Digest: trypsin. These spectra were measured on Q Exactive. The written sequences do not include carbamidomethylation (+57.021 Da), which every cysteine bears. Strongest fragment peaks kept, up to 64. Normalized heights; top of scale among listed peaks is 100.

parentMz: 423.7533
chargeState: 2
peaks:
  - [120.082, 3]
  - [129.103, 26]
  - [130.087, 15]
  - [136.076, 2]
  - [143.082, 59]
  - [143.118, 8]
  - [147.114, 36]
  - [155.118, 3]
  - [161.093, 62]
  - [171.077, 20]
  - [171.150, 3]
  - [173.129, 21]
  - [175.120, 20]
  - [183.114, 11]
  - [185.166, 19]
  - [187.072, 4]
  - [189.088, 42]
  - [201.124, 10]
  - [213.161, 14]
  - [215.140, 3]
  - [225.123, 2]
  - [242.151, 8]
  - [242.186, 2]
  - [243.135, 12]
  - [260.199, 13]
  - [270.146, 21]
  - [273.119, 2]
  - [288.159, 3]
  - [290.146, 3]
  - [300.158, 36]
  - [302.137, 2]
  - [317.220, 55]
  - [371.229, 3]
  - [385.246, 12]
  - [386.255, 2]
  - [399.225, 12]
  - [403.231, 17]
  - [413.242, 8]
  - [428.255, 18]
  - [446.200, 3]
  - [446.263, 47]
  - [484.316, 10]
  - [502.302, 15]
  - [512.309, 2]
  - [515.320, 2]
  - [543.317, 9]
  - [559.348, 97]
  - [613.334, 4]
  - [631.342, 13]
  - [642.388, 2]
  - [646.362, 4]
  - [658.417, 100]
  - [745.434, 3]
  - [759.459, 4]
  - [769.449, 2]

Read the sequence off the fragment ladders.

A precursor at m/z 423.7533 with charge 2+ means a neutral mass of 845.492 Da.

Stepping through the y ions from the C-terminus, beginning from water plus a proton (19.018):
y1 147.114: +128.096 = K
y2 260.199: +113.085 = L/I
y3 317.220: +57.021 = G
y4 446.263: +129.043 = E
y5 559.348: +113.085 = L/I
y6 658.417: +99.069 = V
y7 759.459: +101.042 = T
Intact peptide (MH+) less the final y ion: 87.04 = S

b series, reading in from the N-terminus, initial value a proton (1.007):
b2 189.088: +188.081 = a mass that would fit G + M, or S + T
b3 288.159: +99.071 = V

The matched peptide reads STVLEGLK and has a calculated mass of 845.486 Da. Telling L from I takes more than these masses.

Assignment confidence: almost certain
Fragment matches: [(129.103, "y1-H2O"), (130.087, "y1-NH3"), (147.114, "y1"), (161.093, "a2"), (171.077, "b2-H2O"), (173.129, "int TV-CO"), (183.114, "int TV-H2O"), (185.166, "int VL-CO"), (187.072, "int EG"), (189.088, "b2"), (201.124, "int TV"), (213.161, "int VL"), (215.140, "int LE-CO"), (225.123, "int LE-H2O"), (242.186, "y2-H2O"), (243.135, "int LE"), (260.199, "y2"), (270.146, "b3-H2O"), (288.159, "b3"), (300.158, "int LEG"), (317.220, "y3"), (371.229, "y7-H2O++"), (399.225, "int VLEG"), (413.242, "int LEGL"), (428.255, "y4-H2O"), (446.263, "y4"), (559.348, "y5"), (658.417, "y6"), (759.459, "y7")]